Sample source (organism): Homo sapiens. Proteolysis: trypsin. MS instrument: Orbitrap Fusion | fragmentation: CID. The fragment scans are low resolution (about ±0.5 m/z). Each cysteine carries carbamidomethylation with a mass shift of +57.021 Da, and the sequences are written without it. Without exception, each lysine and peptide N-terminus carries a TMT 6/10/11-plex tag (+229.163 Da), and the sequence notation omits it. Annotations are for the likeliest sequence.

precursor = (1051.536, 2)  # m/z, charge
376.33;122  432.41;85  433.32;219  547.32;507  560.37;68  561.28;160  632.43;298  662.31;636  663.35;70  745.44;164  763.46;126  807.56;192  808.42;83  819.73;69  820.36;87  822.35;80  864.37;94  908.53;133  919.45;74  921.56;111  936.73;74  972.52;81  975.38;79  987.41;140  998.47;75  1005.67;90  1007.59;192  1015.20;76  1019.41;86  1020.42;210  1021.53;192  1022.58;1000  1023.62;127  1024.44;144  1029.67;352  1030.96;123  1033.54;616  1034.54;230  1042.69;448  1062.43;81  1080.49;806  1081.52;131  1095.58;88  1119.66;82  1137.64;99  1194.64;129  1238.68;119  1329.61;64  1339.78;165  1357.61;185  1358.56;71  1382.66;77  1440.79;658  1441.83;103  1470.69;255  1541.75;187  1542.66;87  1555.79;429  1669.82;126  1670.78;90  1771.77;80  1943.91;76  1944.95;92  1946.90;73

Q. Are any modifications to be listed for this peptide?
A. Nope.

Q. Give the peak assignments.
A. 376.33 is y1 | 433.32 is y2 | 561.28 is y3 | 632.43 is y4 | 745.44 is y5 | 908.53 is y6 | 1022.58 is y7 | 1137.64 is y8 | 1238.68 is y9 | 1339.78 is y10 | 1440.79 is y11 | 1555.79 is y12 | 1670.78 is y13 | 1771.77 is y14 | 432.41 is b2 | 547.32 is b3 | 662.31 is b4 | 763.46 is b5 | 864.37 is b6 | 1080.49 is b8 | 1194.64 is b9 | 1357.61 is b10 | 1470.69 is b11 | 1541.75 is b12 | 1669.82 is b13 | 1119.66 is y8-H2O | 560.37 is y8-H2O++ | 1062.43 is b8-H2O | 1329.61 is a10 | 1042.69 is p-H2O++ | 663.35 is b4 iso1 | 1023.62 is y7 iso1 | 1081.52 is b8 iso1 | 1358.56 is b10 iso1 | 1441.83 is y11 iso1 | 1542.66 is b12 iso1

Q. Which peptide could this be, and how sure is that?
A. TTDDTTTDNYIAQGK
Chance of being right: 99%

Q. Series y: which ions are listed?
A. y1, y2, y3, y4, y5, y6, y7, y8, y9, y10, y11, y12, y13 and y14.

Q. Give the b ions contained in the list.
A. b2, b3, b4, b5, b6, b8, b9, b10, b11, b12 and b13.